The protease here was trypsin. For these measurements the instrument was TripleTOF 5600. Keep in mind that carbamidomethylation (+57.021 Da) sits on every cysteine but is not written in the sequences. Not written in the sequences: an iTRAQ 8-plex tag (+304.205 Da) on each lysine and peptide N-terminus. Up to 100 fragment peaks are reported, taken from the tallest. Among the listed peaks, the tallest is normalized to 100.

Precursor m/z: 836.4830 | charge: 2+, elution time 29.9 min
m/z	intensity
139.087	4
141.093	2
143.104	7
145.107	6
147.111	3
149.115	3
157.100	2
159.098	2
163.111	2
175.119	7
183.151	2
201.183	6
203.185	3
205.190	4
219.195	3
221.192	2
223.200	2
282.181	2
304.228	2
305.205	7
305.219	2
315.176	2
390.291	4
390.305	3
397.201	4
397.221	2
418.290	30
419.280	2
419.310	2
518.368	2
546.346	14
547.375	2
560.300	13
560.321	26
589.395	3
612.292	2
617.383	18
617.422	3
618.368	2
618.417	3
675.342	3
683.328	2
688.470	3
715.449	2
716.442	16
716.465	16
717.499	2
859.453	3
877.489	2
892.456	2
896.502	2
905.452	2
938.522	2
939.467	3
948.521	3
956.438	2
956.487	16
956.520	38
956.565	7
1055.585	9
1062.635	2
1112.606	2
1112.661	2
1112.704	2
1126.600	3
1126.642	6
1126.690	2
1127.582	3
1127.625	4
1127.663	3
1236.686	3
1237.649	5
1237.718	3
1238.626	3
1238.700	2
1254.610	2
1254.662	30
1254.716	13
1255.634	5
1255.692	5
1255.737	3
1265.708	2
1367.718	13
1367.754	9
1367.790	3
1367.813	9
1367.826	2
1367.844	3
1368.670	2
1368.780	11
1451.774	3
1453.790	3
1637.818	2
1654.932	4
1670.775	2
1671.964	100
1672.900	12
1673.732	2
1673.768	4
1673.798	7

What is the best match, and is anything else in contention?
{"IQAVPLADSQAVR": "99%"}

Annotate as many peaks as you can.
- y1, 175.119
- y5, 560.321
- y6, 675.342
- y8, 859.453
- y9, 956.520
- y10, 1055.585
- y11, 1126.642
- y12, 1254.662
- b1, 418.290
- b2, 546.346
- b3, 617.383
- b4, 716.465
- b8, 1112.661
- y9-H2O, 938.522
- y12-H2O, 1236.686
- y12-NH3, 1237.649
- a1, 390.305
- a2, 518.368
- a3, 589.395
- a4, 688.470
- precursor, 1671.964
- int(PLA), 282.181